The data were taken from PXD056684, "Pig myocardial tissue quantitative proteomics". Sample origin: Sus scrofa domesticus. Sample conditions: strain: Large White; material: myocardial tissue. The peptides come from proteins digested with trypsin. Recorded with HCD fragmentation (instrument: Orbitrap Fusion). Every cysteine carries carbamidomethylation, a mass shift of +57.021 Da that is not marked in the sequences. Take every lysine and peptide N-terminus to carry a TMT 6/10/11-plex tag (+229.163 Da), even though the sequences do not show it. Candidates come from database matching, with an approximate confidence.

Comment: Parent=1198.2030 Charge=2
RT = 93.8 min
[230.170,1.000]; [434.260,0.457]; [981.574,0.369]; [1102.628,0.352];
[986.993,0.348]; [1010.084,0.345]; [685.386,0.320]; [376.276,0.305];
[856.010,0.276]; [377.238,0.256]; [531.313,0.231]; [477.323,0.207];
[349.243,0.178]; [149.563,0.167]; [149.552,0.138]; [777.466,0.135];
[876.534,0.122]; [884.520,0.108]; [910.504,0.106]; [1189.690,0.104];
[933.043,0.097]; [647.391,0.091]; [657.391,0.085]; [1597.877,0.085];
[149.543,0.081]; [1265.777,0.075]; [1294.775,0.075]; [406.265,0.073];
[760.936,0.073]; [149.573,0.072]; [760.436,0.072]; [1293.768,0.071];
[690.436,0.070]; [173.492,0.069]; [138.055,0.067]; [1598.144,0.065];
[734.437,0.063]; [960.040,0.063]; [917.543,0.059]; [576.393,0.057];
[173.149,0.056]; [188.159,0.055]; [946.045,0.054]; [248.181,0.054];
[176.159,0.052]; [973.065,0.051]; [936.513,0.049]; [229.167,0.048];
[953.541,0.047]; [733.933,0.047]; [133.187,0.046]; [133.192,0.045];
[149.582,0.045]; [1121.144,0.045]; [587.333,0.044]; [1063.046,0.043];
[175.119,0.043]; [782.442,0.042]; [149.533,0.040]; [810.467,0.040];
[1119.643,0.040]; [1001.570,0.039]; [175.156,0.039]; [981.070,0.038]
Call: FGPPGPPGKPEVSNVTK [0.99]
Mods: only the fixed ones; Chemical formula: C102[13C]12H182N23[15N]3O29; Theoretical neutral mass: 2394.3880 Da; Intensity explained: 74%; Bond coverage: 14 of 16; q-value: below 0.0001
Identified fragments:
230.170,whole tag
349.243,a1
376.276,y1
377.238,b1
406.265,a2
434.260,b2
477.323,y2
531.313,b3
576.393,y3
647.391,b9++
657.391,a5
685.386,b5
690.436,y4
760.436,b11++
760.936,b11++ isotope
777.466,y5
782.442,b6
856.010,y12++
876.534,y6
884.520,y13++
910.504,b14++
933.043,y14++
936.513,b8
960.040,b15++
973.065,y15-NH3++
981.574,y15++
1001.570,b16-H2O++
1010.084,y16++
1102.628,y8
1189.690,prec-NH3++
1265.777,a9
1293.768,b9
1294.775,b9 isotope